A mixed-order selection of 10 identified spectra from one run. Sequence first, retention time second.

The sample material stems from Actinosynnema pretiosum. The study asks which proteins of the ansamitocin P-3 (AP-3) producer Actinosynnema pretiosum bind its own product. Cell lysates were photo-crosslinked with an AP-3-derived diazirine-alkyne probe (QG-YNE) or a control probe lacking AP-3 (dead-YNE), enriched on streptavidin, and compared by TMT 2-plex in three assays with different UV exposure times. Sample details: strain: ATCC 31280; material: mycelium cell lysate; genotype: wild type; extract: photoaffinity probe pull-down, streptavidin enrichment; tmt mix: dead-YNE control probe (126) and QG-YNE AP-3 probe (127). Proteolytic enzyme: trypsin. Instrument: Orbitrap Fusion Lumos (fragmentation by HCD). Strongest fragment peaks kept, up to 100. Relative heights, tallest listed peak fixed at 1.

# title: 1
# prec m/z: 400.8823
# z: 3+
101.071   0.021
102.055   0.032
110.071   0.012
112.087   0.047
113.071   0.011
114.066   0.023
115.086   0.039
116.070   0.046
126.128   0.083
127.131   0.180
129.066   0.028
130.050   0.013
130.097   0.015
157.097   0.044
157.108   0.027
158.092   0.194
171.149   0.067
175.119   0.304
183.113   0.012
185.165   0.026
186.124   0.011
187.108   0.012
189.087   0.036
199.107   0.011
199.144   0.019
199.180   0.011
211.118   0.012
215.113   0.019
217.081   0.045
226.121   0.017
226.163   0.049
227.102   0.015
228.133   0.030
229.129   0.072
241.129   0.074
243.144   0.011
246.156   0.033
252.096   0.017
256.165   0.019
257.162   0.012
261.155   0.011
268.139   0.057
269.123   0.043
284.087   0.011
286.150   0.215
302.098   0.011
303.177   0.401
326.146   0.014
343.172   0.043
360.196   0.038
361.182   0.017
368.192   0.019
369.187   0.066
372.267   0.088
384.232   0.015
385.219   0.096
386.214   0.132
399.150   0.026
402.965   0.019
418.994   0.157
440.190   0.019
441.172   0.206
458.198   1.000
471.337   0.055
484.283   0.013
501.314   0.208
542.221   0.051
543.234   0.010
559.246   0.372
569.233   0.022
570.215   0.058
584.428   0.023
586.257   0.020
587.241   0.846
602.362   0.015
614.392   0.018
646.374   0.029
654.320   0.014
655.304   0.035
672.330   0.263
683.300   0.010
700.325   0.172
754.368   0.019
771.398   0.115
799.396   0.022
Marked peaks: internal-GA-CO 101.071 | imm. E 102.055 | imm. R-NH3 112.087 | internal-GA 129.066 | internal-VG 157.097 | y1-H2O 157.108 | y1-NH3 158.092 | internal-VV-CO 171.149 | y1 175.119 | internal-VV 199.144 | internal-VGA 228.133 | y2-NH3 229.129 | y2 246.156 | internal-VVG 256.165 | b2-H2O 268.139 | b2-NH3 269.123 | internal-EGD-H2O 284.087 | b2 286.150 | internal-EGD 302.098 | y3 303.177 | b3-NH3 326.146 | b3 343.172 | y4-H2O 384.232 | y4-NH3 385.219 | b4-H2O 440.190 | b4-NH3 441.172 | b4 458.198 | y5-NH3 484.283 | y5 501.314 | a5 559.246 | b5-H2O 569.233 | b5-NH3 570.215 | b5 587.241 | y6 614.392 | a6 672.330 | b6-NH3 683.300 | b6 700.325 | a7 771.398 | b7 799.396
Best candidate: REGDELVVGAR
Assignment confidence: 0.99
RT (min): 20.1

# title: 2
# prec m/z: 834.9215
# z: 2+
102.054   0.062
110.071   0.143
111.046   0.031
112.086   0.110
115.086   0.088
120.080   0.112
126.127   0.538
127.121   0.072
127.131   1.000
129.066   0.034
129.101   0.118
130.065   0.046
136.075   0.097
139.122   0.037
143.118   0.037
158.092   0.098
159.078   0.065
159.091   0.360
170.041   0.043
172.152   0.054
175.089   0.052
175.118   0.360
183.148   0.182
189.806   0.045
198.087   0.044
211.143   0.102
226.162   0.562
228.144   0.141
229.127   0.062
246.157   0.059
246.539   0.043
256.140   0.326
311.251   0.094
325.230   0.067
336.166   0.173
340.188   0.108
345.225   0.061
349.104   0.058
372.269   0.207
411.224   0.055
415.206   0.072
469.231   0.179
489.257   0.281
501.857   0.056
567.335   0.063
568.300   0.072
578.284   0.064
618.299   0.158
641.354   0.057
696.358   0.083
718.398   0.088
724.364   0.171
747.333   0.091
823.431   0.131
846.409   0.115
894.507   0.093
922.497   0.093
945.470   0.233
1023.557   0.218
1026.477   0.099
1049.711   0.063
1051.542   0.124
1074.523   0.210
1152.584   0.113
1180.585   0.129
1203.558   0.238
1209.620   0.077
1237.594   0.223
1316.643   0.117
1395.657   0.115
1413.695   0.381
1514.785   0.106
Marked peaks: imm. E 102.054 | imm. R-NH3 112.086 | y1-NH3 158.092 | imm. W 159.091 | y1 175.118 | internal-PL-CO 183.148 | internal-PL 211.143 | a2 228.144 | y2-NH3 229.127 | y2 246.157 | b2 256.140 | b3-NH3 336.166 | internal-PLE 340.188 | y3-NH3 415.206 | internal-PLEE 469.231 | y4 489.257 | internal-PLEEV 568.300 | b5-NH3 578.284 | y5 618.299 | b6 724.364 | y6 747.333 | b7 823.431 | y7 846.409 | a8 894.507 | b8 922.497 | y8 945.470 | b9 1051.542 | y9 1074.523 | a10 1152.584 | b10 1180.585 | y10 1203.558 | b11 1237.594 | y11 1316.643 | y12 1413.695
Best candidate: [Acetyl]-GRPLEEVVEEGWAR
Assignment confidence: 0.99
RT (min): 47.1

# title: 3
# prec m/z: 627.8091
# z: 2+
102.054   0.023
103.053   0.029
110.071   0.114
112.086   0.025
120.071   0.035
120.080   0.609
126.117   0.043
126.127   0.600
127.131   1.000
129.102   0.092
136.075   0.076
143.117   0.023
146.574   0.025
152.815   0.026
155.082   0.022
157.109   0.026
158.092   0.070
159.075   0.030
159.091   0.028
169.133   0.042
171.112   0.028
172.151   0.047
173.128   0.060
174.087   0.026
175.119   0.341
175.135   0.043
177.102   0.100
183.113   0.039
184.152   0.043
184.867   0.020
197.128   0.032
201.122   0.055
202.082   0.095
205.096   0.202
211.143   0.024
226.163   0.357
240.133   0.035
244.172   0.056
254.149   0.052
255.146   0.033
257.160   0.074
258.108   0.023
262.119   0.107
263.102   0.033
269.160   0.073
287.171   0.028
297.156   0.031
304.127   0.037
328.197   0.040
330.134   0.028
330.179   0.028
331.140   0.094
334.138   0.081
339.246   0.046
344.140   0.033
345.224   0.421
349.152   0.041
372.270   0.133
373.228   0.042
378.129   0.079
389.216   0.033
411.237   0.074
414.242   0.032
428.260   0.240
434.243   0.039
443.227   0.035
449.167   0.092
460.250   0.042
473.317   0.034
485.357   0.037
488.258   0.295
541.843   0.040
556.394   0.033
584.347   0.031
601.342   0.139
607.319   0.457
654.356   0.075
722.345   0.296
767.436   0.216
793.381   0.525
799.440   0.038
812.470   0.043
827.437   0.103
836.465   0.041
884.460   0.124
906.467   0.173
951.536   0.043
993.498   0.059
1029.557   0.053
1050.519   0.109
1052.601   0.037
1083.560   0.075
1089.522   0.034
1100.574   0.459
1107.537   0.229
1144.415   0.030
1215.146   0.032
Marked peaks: imm. R-NH3 112.086 | imm. F 120.080 | internal-AV-CO 143.117 | y1-H2O 157.109 | y1-NH3 158.092 | internal-AV 171.112 | internal-SL-CO 173.128 | y1 175.119 | a2 177.102 | internal-SL-H2O 183.113 | internal-SL 201.122 | internal-GGS 202.082 | b2 205.096 | y2-NH3 257.160 | b3 262.119 | internal-DF 263.102 | y3-NH3 328.197 | b4-H2O 331.140 | internal-ADF 334.138 | y3 345.224 | b4 349.152 | internal-DFD 378.129 | y4-NH3 443.227 | internal-ADFD 449.167 | y4 460.250 | y5 607.319 | y6 722.345 | y7 793.381 | y8 906.467 | y9 993.498 | y10 1050.519 | y11-H2O 1089.522 | y11 1107.537
Best candidate: FGGSLADFDAVR
Assignment confidence: 0.99
RT (min): 40.2

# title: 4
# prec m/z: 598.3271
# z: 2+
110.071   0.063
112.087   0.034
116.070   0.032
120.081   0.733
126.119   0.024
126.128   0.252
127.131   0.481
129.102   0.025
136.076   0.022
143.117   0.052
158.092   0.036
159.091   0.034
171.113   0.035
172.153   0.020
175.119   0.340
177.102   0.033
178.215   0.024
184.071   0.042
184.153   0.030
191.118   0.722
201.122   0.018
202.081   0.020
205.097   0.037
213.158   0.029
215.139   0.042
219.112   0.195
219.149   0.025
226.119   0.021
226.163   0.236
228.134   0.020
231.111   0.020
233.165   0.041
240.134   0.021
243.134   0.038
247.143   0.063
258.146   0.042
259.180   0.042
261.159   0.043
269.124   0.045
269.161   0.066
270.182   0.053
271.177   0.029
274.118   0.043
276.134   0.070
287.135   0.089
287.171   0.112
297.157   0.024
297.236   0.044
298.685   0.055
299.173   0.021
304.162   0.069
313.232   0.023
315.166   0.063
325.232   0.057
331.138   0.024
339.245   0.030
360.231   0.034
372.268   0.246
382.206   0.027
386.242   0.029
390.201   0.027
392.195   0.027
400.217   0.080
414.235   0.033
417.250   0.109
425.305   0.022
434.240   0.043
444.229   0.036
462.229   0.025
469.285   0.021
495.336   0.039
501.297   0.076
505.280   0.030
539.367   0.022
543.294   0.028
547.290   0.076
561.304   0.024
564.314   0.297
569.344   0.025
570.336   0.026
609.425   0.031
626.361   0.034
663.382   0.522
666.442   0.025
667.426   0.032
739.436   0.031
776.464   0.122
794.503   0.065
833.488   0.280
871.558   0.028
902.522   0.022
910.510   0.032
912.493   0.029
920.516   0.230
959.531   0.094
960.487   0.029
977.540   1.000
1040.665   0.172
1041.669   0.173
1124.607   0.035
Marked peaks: imm. R-NH3 112.087 | imm. F 120.081 | internal-GI-CO 143.117 | y1-NH3 158.092 | internal-GI 171.113 | y1 175.119 | internal-FG-CO 177.102 | internal-GSG-H2O 184.071 | a2 191.118 | internal-GSG 202.081 | internal-FG 205.097 | internal-IV 213.158 | internal-LE-CO 215.139 | b2 219.112 | internal-VF-CO 219.149 | internal-FL-CO 233.165 | internal-SGI-H2O 240.134 | internal-LE 243.134 | internal-VF 247.143 | internal-SGI 258.146 | internal-FL 261.159 | internal-GIV 270.182 | b3 276.134 | y2-NH3 287.135 | y2 304.162 | internal-GSGI 315.166 | internal-FLE 390.201 | y3-NH3 400.217 | y3 417.250 | y4-NH3 547.290 | y4 564.314 | y5 663.382 | y6 776.464 | y7 833.488 | y8 920.516 | y9-H2O 959.531 | y9 977.540 | y10 1124.607
Best candidate: AFGSGIVFLER
Assignment confidence: 0.99
RT (min): 44.7

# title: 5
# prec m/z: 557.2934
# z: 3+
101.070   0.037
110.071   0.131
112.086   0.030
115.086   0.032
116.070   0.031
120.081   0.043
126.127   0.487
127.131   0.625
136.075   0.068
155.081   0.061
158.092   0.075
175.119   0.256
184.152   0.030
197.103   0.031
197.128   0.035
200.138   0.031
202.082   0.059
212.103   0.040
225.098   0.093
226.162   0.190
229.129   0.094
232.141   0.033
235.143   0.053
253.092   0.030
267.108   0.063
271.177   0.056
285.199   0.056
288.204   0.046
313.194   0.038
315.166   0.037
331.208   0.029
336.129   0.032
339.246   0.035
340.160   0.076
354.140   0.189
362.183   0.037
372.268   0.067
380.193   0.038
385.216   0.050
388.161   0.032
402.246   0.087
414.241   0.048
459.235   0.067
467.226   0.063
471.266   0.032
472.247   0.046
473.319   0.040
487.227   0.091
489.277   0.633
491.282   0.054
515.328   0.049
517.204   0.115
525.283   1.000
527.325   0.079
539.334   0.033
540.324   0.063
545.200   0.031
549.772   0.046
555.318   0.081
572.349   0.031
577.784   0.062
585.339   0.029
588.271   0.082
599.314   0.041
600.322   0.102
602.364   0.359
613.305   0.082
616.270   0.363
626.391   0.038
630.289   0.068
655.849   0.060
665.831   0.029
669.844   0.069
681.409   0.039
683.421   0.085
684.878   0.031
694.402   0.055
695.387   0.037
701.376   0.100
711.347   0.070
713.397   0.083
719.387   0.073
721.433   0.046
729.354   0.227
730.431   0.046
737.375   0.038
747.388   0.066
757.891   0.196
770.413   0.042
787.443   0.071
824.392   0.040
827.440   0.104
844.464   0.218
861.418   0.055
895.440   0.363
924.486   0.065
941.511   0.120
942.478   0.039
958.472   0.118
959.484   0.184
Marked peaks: imm. Q 101.070 | imm. H 110.071 | imm. R-NH3 112.086 | imm. Y 136.075 | y1-NH3 158.092 | y1 175.119 | internal-PGG 212.103 | a2 235.143 | y2-NH3 271.177 | y2 288.204 | internal-LSN 315.166 | internal-SHE-H2O 336.129 | internal-PGGQ 340.160 | internal-SHE 354.140 | internal-HEI-H2O 362.183 | internal-HEI 380.193 | y3-NH3 385.216 | internal-YSH 388.161 | y3 402.246 | a4 459.235 | internal-SHEI 467.226 | y9²⁺ 471.266 | y4-NH3 472.247 | b4 487.227 | y4 489.277 | internal-YSHE 517.204 | y5-NH3 585.339 | y5 602.364 | b5 616.270 | b6-H2O 711.347 | y6-NH3 713.397 | b6 729.354 | y6 730.431 | y7-NH3 770.413 | y7 787.443 | y8-NH3 827.440 | y8 844.464 | y9-NH3 924.486 | y9 941.511
Best candidate: VYSHEIPGGQLSNLR
Assignment confidence: 0.99
RT (min): 29.7

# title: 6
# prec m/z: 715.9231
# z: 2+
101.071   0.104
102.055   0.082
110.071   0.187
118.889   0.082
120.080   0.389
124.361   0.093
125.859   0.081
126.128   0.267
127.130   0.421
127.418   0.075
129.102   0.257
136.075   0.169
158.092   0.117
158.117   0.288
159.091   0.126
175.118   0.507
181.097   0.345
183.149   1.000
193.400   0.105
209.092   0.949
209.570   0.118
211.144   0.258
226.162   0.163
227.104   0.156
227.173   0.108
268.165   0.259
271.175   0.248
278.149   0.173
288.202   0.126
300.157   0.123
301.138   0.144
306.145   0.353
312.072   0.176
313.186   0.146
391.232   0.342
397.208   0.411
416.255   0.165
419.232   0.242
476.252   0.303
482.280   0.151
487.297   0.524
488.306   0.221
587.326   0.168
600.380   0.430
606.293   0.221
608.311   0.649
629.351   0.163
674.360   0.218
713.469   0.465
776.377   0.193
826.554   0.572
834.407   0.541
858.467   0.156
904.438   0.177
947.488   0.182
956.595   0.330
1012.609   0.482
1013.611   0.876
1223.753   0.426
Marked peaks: imm. Q 101.071 | imm. E 102.055 | y1-NH3 158.092 | y1 175.118 | a2 181.097 | b2 209.092 | internal-PLG 268.165 | y2-NH3 271.175 | a3 278.149 | y2 288.202 | internal-LGE 300.157 | b3 306.145 | internal-LAQ 313.186 | a4 391.232 | internal-PLGE 397.208 | y3 416.255 | b4 419.232 | b5 476.252 | y4 487.297 | y5 600.380 | y6 713.469 | y7 826.554 | y9 1012.609
Best candidate: [Gln->pyro-Glu]-QPPLGELLLAQLR
Assignment confidence: 0.99
RT (min): 61.8

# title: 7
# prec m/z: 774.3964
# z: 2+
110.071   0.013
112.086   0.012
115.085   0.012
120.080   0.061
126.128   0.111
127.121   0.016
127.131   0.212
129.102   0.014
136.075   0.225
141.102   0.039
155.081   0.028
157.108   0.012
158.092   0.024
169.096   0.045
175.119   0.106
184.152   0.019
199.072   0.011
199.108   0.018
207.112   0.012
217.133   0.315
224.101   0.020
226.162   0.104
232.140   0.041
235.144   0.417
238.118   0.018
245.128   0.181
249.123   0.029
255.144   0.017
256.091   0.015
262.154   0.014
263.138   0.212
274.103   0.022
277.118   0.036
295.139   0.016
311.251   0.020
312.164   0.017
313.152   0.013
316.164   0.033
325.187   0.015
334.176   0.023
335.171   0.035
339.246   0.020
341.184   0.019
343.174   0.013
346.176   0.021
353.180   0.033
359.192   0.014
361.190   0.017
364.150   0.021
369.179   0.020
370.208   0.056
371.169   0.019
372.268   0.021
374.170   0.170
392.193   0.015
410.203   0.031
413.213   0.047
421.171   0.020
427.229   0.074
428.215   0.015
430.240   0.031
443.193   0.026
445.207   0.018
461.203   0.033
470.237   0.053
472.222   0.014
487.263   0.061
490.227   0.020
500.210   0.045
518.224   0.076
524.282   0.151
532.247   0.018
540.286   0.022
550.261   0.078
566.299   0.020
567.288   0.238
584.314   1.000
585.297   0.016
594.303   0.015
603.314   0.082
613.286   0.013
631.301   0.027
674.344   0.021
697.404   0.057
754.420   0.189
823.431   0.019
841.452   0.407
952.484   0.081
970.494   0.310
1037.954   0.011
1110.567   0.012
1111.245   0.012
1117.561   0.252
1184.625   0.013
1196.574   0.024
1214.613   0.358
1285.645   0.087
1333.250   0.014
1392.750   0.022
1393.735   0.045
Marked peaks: imm. R-NH3 112.086 | imm. F 120.080 | imm. Y 136.075 | internal-AP-CO 141.102 | internal-PG 155.081 | y1-H2O 157.108 | y1-NH3 158.092 | internal-AP 169.096 | y1 175.119 | internal-PT 199.108 | y2 232.140 | a2 235.144 | b2-H2O 245.128 | internal-FE-CO 249.123 | internal-ESG-H2O 256.091 | b2 263.138 | internal-ESG 274.103 | internal-FE 277.118 | internal-GPTG 313.152 | b3-H2O 316.164 | internal-GIPG 325.187 | b3 334.176 | internal-PGPT 353.180 | internal-FES 364.150 | internal-PFE 374.170 | internal-PGPTG 410.203 | b4-H2O 413.213 | internal-FESG 421.171 | y4 430.240 | internal-APFE 445.207 | internal-PFES 461.203 | y5-NH3 470.237 | y5 487.263 | internal-PFESG 518.224 | y6-H2O 566.299 | y6-NH3 567.288 | y6 584.314 | y7 697.404 | y8 754.420 | y9 841.452 | y10-H2O 952.484 | y10 970.494 | y11 1117.561 | y12 1214.613 | y13 1285.645
Best candidate: VYAPFESGIPGPTGR
Assignment confidence: 0.99
RT (min): 38.5

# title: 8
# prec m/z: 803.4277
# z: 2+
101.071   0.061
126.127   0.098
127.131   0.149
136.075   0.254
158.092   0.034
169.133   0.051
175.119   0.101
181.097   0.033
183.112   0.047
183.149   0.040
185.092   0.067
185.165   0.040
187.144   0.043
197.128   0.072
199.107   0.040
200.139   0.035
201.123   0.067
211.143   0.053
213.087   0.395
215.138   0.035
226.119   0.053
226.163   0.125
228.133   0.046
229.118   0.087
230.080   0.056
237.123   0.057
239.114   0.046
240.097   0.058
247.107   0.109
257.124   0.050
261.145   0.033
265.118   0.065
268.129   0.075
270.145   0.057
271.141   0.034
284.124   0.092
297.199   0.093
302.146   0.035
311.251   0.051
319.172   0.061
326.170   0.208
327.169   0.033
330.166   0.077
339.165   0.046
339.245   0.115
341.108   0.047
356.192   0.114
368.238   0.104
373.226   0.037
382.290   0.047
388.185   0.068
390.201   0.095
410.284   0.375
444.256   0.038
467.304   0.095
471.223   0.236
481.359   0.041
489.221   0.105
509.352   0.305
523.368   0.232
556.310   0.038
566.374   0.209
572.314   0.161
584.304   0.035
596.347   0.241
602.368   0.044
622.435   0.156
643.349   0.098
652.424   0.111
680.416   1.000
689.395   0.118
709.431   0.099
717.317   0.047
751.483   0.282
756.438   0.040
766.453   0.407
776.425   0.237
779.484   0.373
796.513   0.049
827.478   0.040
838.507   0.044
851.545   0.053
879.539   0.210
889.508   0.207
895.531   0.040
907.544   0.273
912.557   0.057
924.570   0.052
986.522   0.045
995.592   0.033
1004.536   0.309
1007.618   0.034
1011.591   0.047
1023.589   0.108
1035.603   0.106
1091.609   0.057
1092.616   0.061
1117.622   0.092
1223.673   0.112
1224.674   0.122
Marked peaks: imm. Q 101.071 | imm. Y 136.075 | y1-NH3 158.092 | y1 175.119 | a2 197.128 | y3-NH3 302.146 | y3 319.172 | b3 388.185 | b4-H2O 471.223 | b5-H2O 584.304 | y6 602.368 | y7 689.395 | y8 776.425 | y9 889.508 | y10-H2O 986.522 | y10 1004.536 | y11 1117.622
Best candidate: [Gln->pyro-Glu]-QLYTLDLSSLVAGSR
Assignment confidence: 0.99
RT (min): 60.4

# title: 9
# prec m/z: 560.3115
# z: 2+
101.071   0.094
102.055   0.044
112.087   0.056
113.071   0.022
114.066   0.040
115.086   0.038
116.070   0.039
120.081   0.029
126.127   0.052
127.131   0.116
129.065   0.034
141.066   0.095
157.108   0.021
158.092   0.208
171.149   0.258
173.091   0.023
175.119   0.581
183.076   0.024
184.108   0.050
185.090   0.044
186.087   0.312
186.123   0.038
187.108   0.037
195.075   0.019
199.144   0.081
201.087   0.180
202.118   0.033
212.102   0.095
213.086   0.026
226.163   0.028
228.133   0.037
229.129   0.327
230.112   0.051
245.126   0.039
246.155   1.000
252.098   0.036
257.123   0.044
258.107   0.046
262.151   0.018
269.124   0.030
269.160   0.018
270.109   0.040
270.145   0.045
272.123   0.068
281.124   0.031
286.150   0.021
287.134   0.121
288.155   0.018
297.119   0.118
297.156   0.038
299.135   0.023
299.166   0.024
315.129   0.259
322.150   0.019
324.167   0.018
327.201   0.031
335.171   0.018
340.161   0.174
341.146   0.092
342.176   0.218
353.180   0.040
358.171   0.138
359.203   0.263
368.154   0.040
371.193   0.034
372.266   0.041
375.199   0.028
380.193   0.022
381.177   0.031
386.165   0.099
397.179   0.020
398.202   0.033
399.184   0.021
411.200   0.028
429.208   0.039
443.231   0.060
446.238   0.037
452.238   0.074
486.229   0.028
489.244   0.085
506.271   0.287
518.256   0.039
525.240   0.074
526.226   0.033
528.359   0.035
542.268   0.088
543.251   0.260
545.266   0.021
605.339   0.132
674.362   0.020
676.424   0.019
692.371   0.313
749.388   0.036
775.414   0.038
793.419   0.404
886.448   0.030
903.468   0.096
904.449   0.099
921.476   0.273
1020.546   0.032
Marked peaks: imm. Q 101.071 | imm. R-NH3 112.087 | imm. F 120.081 | y1-H2O 157.108 | y1-NH3 158.092 | a2 171.149 | y1 175.119 | b2 199.144 | y2-NH3 245.126 | y2 262.151 | internal-TSV-H2O 270.145 | internal-TSV 288.155 | b3 327.201 | y3-NH3 342.176 | y3 359.203 | y8-H2O²⁺ 452.238 | y4-NH3 489.244 | y4 506.271 | y5 605.339 | y6-H2O 674.362 | y6 692.371 | y7-H2O 775.414 | y7 793.419 | y8-H2O 903.468 | y8-NH3 904.449 | y8 921.476 | y9 1020.546
Best candidate: VVQTSVFPSR
Assignment confidence: 0.99
RT (min): 26.2

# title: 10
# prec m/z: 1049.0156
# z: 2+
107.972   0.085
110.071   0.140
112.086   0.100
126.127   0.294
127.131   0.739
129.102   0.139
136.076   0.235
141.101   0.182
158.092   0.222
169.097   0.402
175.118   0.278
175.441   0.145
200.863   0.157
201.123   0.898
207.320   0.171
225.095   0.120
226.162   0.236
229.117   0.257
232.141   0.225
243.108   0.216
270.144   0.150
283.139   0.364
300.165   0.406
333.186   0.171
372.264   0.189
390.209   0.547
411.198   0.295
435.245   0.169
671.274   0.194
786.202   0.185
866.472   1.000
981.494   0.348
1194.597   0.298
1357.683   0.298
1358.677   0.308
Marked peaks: imm. R-NH3 112.086 | imm. Y 136.076 | internal-PA-CO 141.101 | y1-NH3 158.092 | internal-PA 169.097 | y1 175.118 | a2 201.123 | b2 229.117 | y2 232.141 | internal-NQ 243.108 | internal-TPA 270.144 | internal-PAN 283.139 | y3 333.186 | y4 390.209 | internal-PANQ 411.198 | y8 866.472 | y9 981.494 | y11 1194.597 | y12 1357.683 | y12 isotope 1358.677
Best candidate: DLTPANQYNVDYSLLGTGR
Assignment confidence: 0.99
RT (min): 45.8